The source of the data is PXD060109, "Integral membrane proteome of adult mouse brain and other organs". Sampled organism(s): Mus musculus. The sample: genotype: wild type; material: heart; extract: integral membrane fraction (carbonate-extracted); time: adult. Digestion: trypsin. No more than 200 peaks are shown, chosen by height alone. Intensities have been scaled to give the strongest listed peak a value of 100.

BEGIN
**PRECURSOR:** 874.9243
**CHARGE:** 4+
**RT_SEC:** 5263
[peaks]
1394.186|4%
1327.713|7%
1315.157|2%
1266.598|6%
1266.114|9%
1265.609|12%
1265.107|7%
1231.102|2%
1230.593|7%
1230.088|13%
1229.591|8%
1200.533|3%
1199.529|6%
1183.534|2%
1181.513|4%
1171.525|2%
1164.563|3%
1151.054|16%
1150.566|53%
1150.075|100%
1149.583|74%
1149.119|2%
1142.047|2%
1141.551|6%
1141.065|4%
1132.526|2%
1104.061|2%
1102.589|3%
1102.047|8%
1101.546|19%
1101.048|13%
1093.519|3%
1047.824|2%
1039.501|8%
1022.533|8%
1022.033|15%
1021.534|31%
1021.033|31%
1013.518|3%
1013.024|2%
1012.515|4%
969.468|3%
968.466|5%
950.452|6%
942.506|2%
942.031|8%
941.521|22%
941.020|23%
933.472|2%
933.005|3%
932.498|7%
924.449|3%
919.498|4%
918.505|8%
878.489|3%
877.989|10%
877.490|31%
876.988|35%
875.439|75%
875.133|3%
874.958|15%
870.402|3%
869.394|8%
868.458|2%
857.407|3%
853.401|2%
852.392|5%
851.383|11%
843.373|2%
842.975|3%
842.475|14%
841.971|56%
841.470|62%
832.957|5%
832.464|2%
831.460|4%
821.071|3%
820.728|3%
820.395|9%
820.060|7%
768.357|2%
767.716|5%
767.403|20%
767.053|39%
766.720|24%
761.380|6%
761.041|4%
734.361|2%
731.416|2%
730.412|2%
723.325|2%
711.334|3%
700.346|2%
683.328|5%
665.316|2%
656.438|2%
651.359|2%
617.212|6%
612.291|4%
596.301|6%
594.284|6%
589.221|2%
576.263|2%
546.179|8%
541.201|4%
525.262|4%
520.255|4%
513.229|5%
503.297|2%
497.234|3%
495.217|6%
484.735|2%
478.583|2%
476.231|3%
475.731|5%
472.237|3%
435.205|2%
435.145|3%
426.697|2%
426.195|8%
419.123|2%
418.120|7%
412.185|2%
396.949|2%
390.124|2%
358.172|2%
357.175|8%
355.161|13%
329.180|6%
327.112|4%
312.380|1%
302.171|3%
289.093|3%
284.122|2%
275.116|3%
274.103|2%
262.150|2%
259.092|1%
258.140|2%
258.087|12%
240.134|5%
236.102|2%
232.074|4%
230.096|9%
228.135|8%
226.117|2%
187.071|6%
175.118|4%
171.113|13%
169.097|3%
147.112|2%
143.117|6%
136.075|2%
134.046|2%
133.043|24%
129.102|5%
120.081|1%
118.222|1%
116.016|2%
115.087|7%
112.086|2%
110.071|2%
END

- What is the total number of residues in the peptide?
  33 residues in total.

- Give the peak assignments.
  175.118 (y1+ +R) | 262.150 (y2+ +S) | 503.297 (y4+ +QL) | 730.412 (y6+ +NL) | 831.460 (y7+ +T) | 918.505 (y8+ +S) | 1327.713 (y12+) | 841.470 (y15++ +PTR) | 876.988 (y16++ +A) | 941.020 (y17++ +Q) | 1021.033 (y18++ +C(+57.02)) | 1101.048 (y19++ +C(+57.02)) | 734.361 (y19+++) | 1149.583 (y20++ +P) | 766.720 (y20+++) | 1229.591 (y21++ +C(+57.02)) | 820.060 (y21+++) | 1265.107 (y22++ +A) | 171.113 (b2+ +VA) | 228.135 (b3+ +G) | 357.175 (b4+ +E) | 525.262 (b6+ +PA) | 596.301 (b7+ +A) | 711.334 (b8+ +D) | 768.357 (b9+ +G) | 869.394 (b10+ +T) | 968.466 (b11+ +V) | 1039.501 (b12+ +A) | 1199.529 (b13+ +C(+57.02)) | 832.957 (y15-NH3++) | 868.458 (y16-NH3++) | 932.498 (y17-NH3++) | 1012.515 (y18-NH3++) | 1141.065 (y20-NH3++) | 851.383 (b10-H2O+) | 950.452 (b11-H2O+) | 1181.513 (b13-H2O+) | 143.117 (a2+) | 329.180 (a4+) | 169.097 (internal PA) | 187.071 (internal GE) | 226.117 (internal PQ) | 232.074 (internal AC(+57.02)) | 240.134 (internal PAA) | 274.103 (internal DGT) | 284.122 (internal GEP) | 289.093 (internal C(+57.02)Q) | 302.171 (internal LST) | 355.161 (internal AGEP) | 412.185 (internal PAADG) | 418.120 (internal C(+57.02)PC(+57.02)) | 513.229 (internal PAADGT) | 546.179 (internal PC(+57.02)C(+57.02)Q) | 617.212 (internal PC(+57.02)C(+57.02)QA) | 651.359 (internal PTRPQA) | 112.086 (imm(R-NH3)) | 133.043 (imm(C(cam))) | 134.046 (imm(C(cam)) iso1) | 419.123 (internal C(+57.02)PC(+57.02) iso1) | 731.416 (y6+ iso1) | 767.053 (y20+++ iso1) | 820.395 (y21+++ iso1) | 820.728 (y21+++ iso2) | 832.464 (y7+ iso1) | 841.971 (y15++ iso1) | 842.475 (y15++ iso2) | 842.975 (y15++ iso3) | 852.392 (b10-H2O+ iso1) | 853.401 (b10-H2O+ iso2) | 870.402 (b10+ iso1) | 877.490 (y16++ iso1) | 877.989 (y16++ iso2) | 878.489 (y16++ iso3) | 933.005 (y17-NH3++ iso1) | 941.521 (y17++ iso1) | 942.031 (y17++ iso2) | 969.468 (b11+ iso1) | 1013.024 (y18-NH3++ iso1) | 1013.518 (y18-NH3++ iso2) | 1021.534 (y18++ iso1) | 1022.033 (y18++ iso2) | 1022.533 (y18++ iso3) | 1101.546 (y19++ iso1) | 1102.047 (y19++ iso2) | 1150.075 (y20++ iso1) | 1200.533 (b13+ iso1) | 1230.088 (y21++ iso1) | 1230.593 (y21++ iso2) | 1231.102 (y21++ iso3) | 1265.609 (y22++ iso1) | 1266.114 (y22++ iso2)

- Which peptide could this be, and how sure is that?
  VAGEPAADGTVAC(+57.02)PC(+57.02)C(+57.02)QAPTRPQALSTNLQLSR
Confidence in the match: firm, 99%

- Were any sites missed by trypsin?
  None present.